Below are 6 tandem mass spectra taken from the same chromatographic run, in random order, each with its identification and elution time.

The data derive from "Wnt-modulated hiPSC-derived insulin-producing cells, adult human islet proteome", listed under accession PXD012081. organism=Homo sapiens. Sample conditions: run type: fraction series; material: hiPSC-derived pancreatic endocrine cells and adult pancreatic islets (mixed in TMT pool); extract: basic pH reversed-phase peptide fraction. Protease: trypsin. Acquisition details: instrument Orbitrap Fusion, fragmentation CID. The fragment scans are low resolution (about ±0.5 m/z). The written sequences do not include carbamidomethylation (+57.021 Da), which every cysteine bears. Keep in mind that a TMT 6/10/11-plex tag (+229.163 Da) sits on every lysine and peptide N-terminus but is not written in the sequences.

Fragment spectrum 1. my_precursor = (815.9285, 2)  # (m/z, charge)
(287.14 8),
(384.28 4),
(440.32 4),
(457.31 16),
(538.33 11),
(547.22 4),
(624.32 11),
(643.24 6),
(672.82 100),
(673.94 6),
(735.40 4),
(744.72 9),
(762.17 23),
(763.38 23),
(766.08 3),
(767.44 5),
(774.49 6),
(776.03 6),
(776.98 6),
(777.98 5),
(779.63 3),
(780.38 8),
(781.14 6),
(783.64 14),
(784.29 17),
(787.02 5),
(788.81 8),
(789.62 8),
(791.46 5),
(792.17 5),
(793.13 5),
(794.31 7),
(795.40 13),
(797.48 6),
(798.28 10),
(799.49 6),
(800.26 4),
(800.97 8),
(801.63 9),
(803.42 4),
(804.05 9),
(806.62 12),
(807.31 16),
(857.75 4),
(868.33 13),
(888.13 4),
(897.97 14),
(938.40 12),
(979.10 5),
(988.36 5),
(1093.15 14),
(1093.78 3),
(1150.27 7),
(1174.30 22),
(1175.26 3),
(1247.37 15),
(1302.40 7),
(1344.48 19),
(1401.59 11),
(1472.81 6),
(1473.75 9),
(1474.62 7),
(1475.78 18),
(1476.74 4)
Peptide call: GPPGPQGPAGEQGPR
ID confidence: firm
Could also be: n/a
Fragment annotation: y4 at 457.31, y6 at 643.24, y9 at 868.33, y11 at 1093.15, y11^2+ at 547.22, y13 at 1247.37, y13^2+ at 624.32, y14 at 1344.48, y14^2+ at 672.82, b1 at 287.14, b2 at 384.28, b4 at 538.33, b6 at 763.38, b9 at 988.36, b11 at 1174.30, b12 at 1302.40, y8-NH3 at 794.31, b7-NH3 at 803.42, a6 at 735.40, prec-H2O^2+ at 806.62, b11 isotope at 1175.26
Recorded at 16.4 min

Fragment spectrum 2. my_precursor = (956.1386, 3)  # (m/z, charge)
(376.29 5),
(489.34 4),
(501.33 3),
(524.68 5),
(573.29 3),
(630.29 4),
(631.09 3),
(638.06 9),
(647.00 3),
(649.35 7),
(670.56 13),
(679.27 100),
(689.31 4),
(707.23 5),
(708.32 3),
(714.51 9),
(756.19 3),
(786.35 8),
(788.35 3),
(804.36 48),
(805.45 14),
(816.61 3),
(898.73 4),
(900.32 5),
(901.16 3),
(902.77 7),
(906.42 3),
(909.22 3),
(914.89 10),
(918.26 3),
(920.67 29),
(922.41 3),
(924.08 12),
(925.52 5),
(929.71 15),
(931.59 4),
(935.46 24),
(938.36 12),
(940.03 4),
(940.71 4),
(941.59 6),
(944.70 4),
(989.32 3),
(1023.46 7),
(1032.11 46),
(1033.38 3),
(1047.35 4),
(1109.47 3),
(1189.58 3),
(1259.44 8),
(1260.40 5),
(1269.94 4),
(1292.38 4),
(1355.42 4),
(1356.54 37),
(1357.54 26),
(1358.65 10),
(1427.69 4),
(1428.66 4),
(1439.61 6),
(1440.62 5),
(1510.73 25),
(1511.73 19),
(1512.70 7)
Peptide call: VATSTDPSCSGFAPPDFNHCLK
ID confidence: firm
Could also be: n/a
Fragment annotation: y1 at 376.29, y2 at 489.34, y3 at 649.35, y4 at 786.35, y5 at 900.32, y6 at 1047.35, y8 at 1259.44, y8^2+ at 630.29, y9 at 1356.54, y9^2+ at 679.27, y10 at 1427.69, y10^2+ at 714.51, y12^2+ at 816.61, y14^2+ at 940.03, y16^2+ at 1032.11, b3 at 501.33, b5 at 689.31, b11 at 1292.38, b12 at 1439.61, b13 at 1510.73, b19^2+ at 1109.47, b20^2+ at 1189.58, b11-H2O^2+ at 638.06, b6 or b14^2+ at 804.36, y5 isotope at 901.16, y8 isotope at 1260.40, y9 isotope at 1357.54, y10 isotope at 1428.66, b12 isotope at 1440.62, b13 isotope at 1511.73
Recorded at 114.9 min

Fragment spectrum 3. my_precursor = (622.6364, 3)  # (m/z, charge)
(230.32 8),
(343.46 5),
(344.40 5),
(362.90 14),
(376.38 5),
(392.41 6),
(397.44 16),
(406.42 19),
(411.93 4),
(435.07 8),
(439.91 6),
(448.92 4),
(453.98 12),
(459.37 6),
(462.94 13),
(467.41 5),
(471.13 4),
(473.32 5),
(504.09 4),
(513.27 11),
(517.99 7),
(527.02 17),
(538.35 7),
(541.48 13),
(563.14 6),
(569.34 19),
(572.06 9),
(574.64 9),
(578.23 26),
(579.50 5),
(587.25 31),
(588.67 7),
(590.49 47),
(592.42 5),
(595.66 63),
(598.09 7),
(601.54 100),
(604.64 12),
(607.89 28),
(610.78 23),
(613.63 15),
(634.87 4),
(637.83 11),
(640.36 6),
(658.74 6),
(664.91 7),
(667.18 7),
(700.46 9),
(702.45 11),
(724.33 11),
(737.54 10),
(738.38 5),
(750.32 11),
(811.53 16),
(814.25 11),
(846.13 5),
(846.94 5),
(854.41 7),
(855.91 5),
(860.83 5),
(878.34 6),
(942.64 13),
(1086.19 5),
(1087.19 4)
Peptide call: DLEHSLQM[Oxidation]EAYER
ID confidence: firm
Could also be: n/a
Fragment annotation: y4 at 538.35, y5 at 667.18, y6 at 814.25, y9^2+ at 572.06, y10^2+ at 640.36, b3 at 587.25, b4 at 724.33, b4^2+ at 362.90, b5 at 811.53, b5^2+ at 406.42, b7^2+ at 527.02, b9^2+ at 664.91, b10^2+ at 700.46, b3-H2O at 569.34, b6-H2O^2+ at 453.98, b6^2+ or y7-H2O^2+ at 462.94
Recorded at 41.8 min

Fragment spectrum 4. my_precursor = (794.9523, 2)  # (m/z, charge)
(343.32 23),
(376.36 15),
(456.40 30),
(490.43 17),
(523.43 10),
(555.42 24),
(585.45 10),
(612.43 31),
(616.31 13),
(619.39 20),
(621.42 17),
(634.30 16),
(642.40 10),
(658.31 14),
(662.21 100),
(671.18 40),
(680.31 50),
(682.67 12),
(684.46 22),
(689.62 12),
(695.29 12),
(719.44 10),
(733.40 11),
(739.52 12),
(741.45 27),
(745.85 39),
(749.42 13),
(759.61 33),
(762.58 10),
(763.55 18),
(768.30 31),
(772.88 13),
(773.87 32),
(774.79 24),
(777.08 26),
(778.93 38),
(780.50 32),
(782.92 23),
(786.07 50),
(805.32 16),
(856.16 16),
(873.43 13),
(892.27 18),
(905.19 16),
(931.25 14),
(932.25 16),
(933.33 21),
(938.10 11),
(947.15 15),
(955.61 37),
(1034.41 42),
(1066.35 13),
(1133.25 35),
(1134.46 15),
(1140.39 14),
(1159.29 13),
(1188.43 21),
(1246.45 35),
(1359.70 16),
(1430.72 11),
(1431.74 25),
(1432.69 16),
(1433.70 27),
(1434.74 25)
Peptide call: LIVSCEQEILR
ID confidence: firm
Could also be: n/a
Fragment annotation: y5 at 658.31, y8 at 1034.41, y9 at 1133.25, y10 at 1246.45, b1 at 343.32, b2 at 456.40, b3 at 555.42, b4 at 642.40, b8 at 1188.43, prec-H2O^2+ at 786.07
Recorded at 110.2 min

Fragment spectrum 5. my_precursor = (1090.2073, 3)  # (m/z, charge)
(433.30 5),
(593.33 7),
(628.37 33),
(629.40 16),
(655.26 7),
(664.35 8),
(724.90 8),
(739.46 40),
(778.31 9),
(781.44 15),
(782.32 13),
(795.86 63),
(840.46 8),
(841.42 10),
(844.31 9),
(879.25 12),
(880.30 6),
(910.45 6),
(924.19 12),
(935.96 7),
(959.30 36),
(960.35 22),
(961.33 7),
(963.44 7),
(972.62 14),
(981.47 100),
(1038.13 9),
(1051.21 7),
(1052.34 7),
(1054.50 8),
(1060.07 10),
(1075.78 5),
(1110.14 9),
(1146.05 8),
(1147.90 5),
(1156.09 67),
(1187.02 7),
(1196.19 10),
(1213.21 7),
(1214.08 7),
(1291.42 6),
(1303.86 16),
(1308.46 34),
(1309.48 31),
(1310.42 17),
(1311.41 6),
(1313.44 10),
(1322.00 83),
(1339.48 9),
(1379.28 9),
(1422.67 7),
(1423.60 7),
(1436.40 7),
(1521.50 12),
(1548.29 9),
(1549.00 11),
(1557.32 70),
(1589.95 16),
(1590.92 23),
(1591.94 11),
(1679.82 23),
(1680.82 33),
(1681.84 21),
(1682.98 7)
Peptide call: GLLDSEDCKLPCNPCATTNACGK
ID confidence: firm
Could also be: n/a
Fragment annotation: y2 at 433.30, y3 at 593.33, y4 at 664.35, y5 at 778.31, y6 at 879.25, y10 at 1308.46, y11 at 1422.67, y13 at 1679.82, y13^2+ at 840.46, y15^2+ at 1075.78, y17^2+ at 1213.21, b4 at 628.37, b6 at 844.31, b7 at 959.30, b10 at 1589.95, b10^2+ at 795.86, b12^2+ at 924.19, b13^2+ at 981.47, y7-NH3 at 963.44, y10-NH3 at 1291.42, b4 isotope at 629.40, y6 isotope at 880.30, b7 isotope at 960.35, y10 isotope at 1309.48, y11 isotope at 1423.60
Recorded at 99.4 min

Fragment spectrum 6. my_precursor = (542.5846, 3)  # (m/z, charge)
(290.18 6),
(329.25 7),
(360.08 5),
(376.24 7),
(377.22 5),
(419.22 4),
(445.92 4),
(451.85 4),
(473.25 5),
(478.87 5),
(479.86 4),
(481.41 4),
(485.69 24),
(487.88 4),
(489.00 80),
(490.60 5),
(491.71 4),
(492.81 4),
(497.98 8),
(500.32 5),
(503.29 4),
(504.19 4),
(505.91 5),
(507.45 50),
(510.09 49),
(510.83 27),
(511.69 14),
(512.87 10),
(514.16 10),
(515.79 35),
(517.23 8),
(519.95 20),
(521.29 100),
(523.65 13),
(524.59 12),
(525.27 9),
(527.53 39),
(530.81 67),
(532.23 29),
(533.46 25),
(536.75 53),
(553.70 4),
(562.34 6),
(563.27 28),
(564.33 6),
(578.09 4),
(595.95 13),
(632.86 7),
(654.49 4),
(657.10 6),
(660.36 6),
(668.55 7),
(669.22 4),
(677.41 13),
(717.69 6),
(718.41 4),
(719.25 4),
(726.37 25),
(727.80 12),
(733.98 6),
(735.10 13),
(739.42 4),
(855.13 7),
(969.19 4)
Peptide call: FADYENHTEDR
ID confidence: firm
Could also be: n/a
Fragment annotation: y2 at 290.18, y5^2+ at 329.25, y8^2+ at 532.23, b3 at 563.27, b6^2+ at 485.69, b7^2+ at 553.70, y8-NH3^2+ or y8-H2O^2+ at 523.65, b4 or b10^2+ at 726.37, prec-H2O^3+ at 536.75, b3 isotope at 564.33
Recorded at 20.2 min